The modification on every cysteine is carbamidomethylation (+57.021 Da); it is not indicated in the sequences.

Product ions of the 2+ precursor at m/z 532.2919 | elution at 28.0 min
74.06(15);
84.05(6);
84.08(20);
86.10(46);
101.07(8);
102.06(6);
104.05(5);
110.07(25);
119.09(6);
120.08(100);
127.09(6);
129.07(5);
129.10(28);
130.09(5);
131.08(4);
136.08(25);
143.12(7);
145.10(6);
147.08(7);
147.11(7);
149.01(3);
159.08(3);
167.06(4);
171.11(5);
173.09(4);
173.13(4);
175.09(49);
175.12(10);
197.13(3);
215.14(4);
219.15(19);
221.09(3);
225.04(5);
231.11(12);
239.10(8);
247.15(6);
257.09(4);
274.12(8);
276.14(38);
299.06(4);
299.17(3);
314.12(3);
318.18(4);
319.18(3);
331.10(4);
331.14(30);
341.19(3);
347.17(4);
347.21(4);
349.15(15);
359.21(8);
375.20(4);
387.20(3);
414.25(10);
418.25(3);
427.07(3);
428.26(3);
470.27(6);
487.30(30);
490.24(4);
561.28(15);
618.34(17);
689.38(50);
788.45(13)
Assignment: GAFVAMPSRK (prob. 0.99)
Chemical formula: C47H78N14O12S; Theoretical neutral mass: 1062.5644 Da; Share of listed intensity explained: 45%; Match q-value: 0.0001; From protein: Putative septation protein SpoVG (spoVG, Q1PZC8); Residues: 45-54; Protein's organism: Kuenenia stuttgartiensis; Observed mass: 1062.569 Da; Residues whose order the peaks leave open: G1-A2, P7-R9
Annotated peaks: y1 147.11; y4 487.30; y5 618.34; y6 689.38; y7 788.45; b2 129.07; b3 276.14; b4 375.20; y1-H2O 129.10; y1-NH3 130.09; y4-NH3 470.27; a2 101.07; a4 347.21; int(AFV) 318.18; int(PSR) 341.19; immonium K-NH3 84.08; immonium M 104.05; immonium F 120.08

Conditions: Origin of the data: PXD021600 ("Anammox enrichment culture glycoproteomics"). Species in the dataset: Candidatus Kuenenia stuttgartensis and Candidatus Brocadia sapporoensis. Sample details: material: enrichment culture biomass. Proteolysis: trypsin. MS/MS on Q Exactive, fragmentation by HCD.